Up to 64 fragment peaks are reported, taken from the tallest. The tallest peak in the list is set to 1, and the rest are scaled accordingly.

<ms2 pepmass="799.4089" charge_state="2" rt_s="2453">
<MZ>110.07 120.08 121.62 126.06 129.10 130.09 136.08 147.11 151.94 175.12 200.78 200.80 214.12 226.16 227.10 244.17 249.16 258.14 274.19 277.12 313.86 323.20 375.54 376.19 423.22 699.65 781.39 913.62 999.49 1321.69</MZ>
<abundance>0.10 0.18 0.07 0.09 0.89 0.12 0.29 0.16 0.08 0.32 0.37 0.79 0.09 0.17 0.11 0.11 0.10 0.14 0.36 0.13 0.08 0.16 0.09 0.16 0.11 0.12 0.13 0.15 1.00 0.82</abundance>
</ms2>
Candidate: FEPPKPAAAWNDVR
Estimated confidence: 90%
Not ruled out: n/a
Molecular formula: C74H108N20O20; Precursor mass error: -1.0 ppm; Share of listed intensity explained: 39%; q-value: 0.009; Species: Apis mellifera; Order not fixed by the main ion series: F1-E2, P3-K5, P6-D12
Assigned peaks: 120.08 is Imm-F | 175.12 is y1+ | 214.12 is int(AAA) | 274.19 is y2+ | 277.12 is b2+ | 999.49 is y9+ | 1321.69 is y12+

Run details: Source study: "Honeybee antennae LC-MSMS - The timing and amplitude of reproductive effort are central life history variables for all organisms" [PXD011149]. Taxon: Apis mellifera. Cleavage enzyme: trypsin. Instrument: Q Exactive.